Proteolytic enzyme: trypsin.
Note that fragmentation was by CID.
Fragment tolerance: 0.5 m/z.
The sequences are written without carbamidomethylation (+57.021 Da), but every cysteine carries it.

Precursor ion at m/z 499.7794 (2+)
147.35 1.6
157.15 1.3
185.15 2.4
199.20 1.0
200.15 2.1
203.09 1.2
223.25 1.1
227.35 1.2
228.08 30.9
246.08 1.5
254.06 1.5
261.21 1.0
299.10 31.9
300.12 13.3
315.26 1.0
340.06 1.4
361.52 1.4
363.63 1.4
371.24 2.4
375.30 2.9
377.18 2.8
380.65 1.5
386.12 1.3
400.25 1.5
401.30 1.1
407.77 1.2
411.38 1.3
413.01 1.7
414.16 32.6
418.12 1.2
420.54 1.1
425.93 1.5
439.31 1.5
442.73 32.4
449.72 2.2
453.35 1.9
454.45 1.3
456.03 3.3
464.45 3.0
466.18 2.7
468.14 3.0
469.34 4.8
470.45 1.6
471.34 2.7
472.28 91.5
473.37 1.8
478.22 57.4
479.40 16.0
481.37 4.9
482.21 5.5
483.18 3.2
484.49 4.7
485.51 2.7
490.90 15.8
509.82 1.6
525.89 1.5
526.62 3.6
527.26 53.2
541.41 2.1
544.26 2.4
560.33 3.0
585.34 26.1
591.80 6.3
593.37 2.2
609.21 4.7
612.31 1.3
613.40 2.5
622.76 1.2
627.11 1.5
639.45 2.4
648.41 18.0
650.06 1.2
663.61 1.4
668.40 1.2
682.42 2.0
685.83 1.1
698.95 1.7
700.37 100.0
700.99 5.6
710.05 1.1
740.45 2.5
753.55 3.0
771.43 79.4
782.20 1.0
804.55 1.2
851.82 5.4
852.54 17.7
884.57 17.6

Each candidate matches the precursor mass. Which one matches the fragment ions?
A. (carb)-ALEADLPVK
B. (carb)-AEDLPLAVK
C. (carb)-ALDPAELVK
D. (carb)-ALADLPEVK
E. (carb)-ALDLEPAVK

Select D ((carb)-ALADLPEVK).

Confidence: very likely, 90%
Marked peaks:
| m/z | ion |
|---|---|
| 200.15 | a2 |
| 228.08 | b2 |
| 299.10 | b3 |
| 375.30 | y3 |
| 414.16 | b4 |
| 442.73 | y8(2+) |
| 472.28 | y4 |
| 473.37 | y4 13C |
| 490.90 | parent-18(2+) |
| 527.26 | b5 |
| 585.34 | y5 |
| 700.37 | y6 |
| 771.43 | y7 |
| 852.54 | b8 |
| 884.57 | y8 |